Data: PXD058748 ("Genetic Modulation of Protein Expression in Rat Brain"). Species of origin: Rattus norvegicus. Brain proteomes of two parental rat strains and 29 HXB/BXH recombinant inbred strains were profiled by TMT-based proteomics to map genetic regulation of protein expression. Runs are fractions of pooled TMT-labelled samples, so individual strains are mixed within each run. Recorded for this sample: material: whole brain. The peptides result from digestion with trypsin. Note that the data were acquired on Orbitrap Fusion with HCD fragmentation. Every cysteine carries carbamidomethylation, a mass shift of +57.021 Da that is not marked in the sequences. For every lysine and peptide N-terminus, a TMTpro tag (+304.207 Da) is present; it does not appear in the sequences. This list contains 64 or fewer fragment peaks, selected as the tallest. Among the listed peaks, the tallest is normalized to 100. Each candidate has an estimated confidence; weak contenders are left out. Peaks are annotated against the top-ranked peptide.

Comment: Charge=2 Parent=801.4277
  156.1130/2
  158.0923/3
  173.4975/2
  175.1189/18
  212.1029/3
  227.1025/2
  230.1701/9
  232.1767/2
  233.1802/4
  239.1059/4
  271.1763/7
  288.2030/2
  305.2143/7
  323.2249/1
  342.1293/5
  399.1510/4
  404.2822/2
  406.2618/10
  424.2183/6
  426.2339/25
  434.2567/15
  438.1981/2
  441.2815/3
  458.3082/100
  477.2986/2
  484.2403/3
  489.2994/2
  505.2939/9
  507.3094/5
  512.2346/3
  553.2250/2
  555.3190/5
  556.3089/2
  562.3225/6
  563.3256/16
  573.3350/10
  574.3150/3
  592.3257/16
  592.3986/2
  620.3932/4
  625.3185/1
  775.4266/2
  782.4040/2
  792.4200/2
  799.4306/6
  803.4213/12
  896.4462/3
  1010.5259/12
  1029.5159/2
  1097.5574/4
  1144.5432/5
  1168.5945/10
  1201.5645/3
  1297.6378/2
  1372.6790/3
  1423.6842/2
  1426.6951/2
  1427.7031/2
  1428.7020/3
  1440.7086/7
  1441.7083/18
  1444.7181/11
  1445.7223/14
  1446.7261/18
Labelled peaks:
ion	m/z
y1	175.1189
y2	288.2030
y4	458.3082
y5	573.3350
y7	799.4306
y9	1010.5259
y10	1097.5574
y11	1168.5945
b1	434.2567
b2	505.2939
b3	592.3257
b5	803.4213
b7	1029.5159
b8	1144.5432
b9	1201.5645
y1-NH3	158.0923
y2-NH3	271.1763
y4-NH3	441.2815
y5-H2O	555.3190
y5-NH3	556.3089
y7-NH3	782.4040
y8-NH3	896.4462
b3-H2O	574.3150
a1	406.2618
a2	477.2986
a5	775.4266
prec-H2O++	792.4200
internal PN	212.1029
internal PE	227.1025
internal PED	342.1293
internal PEDG	399.1510
internal PNPE	438.1981
internal PEDGI	512.2346
internal PNPED	553.2250
internal PEDGII	625.3185
cleaved tag	305.2143
Best candidate: EASPNPEDGIIR (prob. 0.99)
Error: +1.7 ppm; Explained intensity: 63%; Backbone bonds with an ion: 9 of 11; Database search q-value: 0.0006; From protein: Plexin-B2 (Plxnb2, A6K7K6); Residues: 650-661; Organism: Rattus norvegicus; Observed mass: 1600.841 Da; Residues the ladder does not order: P4-N5, P6-E7